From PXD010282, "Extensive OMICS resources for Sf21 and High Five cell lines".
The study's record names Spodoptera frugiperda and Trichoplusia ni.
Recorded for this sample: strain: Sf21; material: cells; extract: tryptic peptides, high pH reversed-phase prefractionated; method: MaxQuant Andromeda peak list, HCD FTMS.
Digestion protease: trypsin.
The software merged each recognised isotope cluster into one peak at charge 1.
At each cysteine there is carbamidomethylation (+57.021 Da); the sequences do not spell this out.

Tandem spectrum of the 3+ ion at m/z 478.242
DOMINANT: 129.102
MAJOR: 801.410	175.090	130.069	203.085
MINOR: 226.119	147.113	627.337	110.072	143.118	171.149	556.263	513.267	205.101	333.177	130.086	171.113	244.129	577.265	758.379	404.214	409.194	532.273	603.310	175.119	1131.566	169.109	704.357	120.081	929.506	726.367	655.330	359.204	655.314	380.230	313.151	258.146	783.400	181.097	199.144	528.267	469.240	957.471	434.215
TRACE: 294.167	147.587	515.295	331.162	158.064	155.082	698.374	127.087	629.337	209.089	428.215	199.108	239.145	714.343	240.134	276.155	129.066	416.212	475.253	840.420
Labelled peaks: 147.113 -> y(1); 276.155 -> y(2); 333.177 -> y(3); 404.214 -> y(4); 475.253 -> y(5); 532.273 -> y(6); 603.310 -> y(7); 704.357 -> y(8); 801.410 -> y(9); 929.506 -> y(10); 1131.566 -> y(12); 203.085 -> b(2); 129.102 -> y(1)-H2O; 130.086 -> y(1)-NH3; 258.146 -> y(2)-H2O; 130.069 -> y(2)-NH3^2; 783.400 -> y(9)-H2O; 175.090 -> a(2); 313.151 -> internal SDK-H2O; 331.162 -> internal SDK; 428.215 -> internal SDKP; 469.240 -> internal PTAGAA
Match: MAVSDKPTAGAAGEK, confident
Molecular formula: C59H101N17O22S
Explained intensity: 54%
Bonds covered: 12 of 14
Precursor neutral mass: 1431.704 Da